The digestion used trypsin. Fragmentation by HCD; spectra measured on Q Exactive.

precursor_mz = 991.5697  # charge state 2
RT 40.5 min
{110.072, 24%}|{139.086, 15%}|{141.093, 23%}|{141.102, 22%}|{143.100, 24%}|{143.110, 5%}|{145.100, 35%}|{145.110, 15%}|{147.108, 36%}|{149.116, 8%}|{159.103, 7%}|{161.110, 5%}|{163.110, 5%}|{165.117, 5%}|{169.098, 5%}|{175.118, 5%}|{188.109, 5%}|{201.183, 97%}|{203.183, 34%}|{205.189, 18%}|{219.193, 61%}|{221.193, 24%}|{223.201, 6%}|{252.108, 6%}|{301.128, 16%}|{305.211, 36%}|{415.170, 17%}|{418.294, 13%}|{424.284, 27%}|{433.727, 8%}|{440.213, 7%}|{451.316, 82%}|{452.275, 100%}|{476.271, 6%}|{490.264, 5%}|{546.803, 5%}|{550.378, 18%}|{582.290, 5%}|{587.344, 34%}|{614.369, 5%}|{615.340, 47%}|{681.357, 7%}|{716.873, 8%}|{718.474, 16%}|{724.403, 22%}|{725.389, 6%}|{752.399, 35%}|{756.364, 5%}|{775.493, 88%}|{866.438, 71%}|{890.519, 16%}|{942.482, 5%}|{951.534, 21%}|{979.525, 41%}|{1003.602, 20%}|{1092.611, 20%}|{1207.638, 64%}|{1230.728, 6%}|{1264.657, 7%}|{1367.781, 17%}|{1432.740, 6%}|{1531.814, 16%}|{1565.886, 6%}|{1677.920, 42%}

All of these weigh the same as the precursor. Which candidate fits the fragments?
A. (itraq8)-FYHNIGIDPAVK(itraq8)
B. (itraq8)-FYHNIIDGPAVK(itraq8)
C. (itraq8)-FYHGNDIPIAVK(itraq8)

Option B: (itraq8)-FYHNIIDGPAVK(itraq8).

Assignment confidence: 0.99
Explained peaks: 451.316 (y1), 550.378 (y2), 718.474 (y4), 775.493 (y5), 890.519 (y6), 1003.602 (y7), 1230.728 (y9), 1367.781 (y10), 452.275 (b1), 615.340 (b2), 752.399 (b3), 866.438 (b4), 979.525 (b5), 1092.611 (b6), 546.803 (b6^2+), 1207.638 (b7), 1264.657 (b8), 681.357 (b9^2+), 1432.740 (b10), 716.873 (b10^2+), 1531.814 (b11), 424.284 (a1), 587.344 (a2), 724.403 (a3), 951.534 (a5), 141.102 (internal PA-28), 169.098 (internal PA), 252.108 (internal HN), 301.128 (internal YH), 415.170 (internal YHN), 110.072 (H immonium), 305.211 (whole tag)